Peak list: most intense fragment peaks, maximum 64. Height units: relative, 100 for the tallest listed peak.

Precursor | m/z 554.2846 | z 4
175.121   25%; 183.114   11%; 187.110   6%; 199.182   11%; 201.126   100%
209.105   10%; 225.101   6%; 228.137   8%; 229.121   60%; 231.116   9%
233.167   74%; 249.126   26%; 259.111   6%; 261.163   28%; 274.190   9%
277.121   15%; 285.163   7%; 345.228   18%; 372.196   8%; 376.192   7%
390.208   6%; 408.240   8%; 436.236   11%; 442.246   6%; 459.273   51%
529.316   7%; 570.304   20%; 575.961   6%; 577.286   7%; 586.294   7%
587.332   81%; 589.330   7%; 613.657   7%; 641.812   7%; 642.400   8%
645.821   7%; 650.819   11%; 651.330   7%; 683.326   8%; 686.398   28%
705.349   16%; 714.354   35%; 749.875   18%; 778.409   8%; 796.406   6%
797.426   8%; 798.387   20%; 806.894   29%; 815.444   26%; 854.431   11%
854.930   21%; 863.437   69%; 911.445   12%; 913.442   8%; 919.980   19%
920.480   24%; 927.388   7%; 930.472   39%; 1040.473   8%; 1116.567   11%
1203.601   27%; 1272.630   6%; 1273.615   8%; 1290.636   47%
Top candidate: VEFLLNAHSSK(cm)DEVQNAVR
Confidence in the match: 0.75
Other contenders: another sequence or form 0.25
Labelled peaks: 175.121 y1 +R, 274.190 y2 +V, 345.228 y3 +A, 459.273 y4 +N, 587.332 y5 +Q, 686.398 y6 +V, 815.444 y7 +E, 930.472 y8 +D, 1116.567 y9 +K(cm), 1203.601 y10 +S, 1290.636 y11 +S, 645.821 y11^2, 714.354 y12^2 +H, 749.875 y13^2 +A, 806.894 y14^2 +N, 863.437 y15^2 +L, 575.961 y15^3, 919.980 y16^2 +L, 613.657 y16^3, 229.121 b2 +VE, 376.192 b3 +F, 442.246 y4-NH3, 570.304 y5-NH3, 913.442 y8-NH3, 1272.630 y11-H2O, 1273.615 y11-NH3, 705.349 y12-H2O^2, 798.387 y14-NH3^2, 854.431 y15-H2O^2, 854.930 y15-NH3^2, 201.126 a2, 209.105 int AH, 225.101 int HS, 228.137 int LN, 233.167 int FL-CO, 249.126 int EF-CO, 259.111 int EF-H2O, 261.163 int FL, 277.121 int EF, 372.196 int EFL-H2O, 390.208 int EFL, 436.236 int LNAH, 920.480 y16^2+i

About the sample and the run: The sample is from Sus scrofa. The protein sample was treated with trypsin for digestion. Measurements were performed with Orbitrap Fusion as the instrument.